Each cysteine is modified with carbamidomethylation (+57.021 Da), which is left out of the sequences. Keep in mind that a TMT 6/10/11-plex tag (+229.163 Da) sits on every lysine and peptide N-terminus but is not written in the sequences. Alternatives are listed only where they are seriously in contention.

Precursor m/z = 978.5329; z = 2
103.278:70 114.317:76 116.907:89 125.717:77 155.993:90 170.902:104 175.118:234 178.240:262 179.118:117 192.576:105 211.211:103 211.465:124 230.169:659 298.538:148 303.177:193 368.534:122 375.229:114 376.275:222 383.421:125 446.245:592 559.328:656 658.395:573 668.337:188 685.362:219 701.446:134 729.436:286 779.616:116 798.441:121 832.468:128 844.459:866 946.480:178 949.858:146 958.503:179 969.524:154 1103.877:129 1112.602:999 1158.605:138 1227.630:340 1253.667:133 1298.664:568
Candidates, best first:
1. SELVAN(deam)NVTLPVGEQR: high, 99%
Bond coverage: 10 of 15
Protein's organism: Felis catus
Stretches of unproven order: S1-E2, V8-T9, P11-E14
Assignments: 175.118: y1, 230.169: cleaved tag, 303.177: y2, 446.245: b2, 559.328: b3, 658.395: b4, 668.337: y6-NH3, 685.362: y6, 729.436: b5, 798.441: y7, 844.459: b6, 958.503: b7, 969.524: precursor-H2O++, 1112.602: y10, 1227.630: y11, 1298.664: y12

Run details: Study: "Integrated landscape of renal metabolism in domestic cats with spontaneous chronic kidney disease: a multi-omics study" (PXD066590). The sample comes from Felis catus. Sample conditions: material: kidney cortex. The peptides come from proteins digested with trypsin. For these measurements the instrument was Orbitrap Fusion Lumos.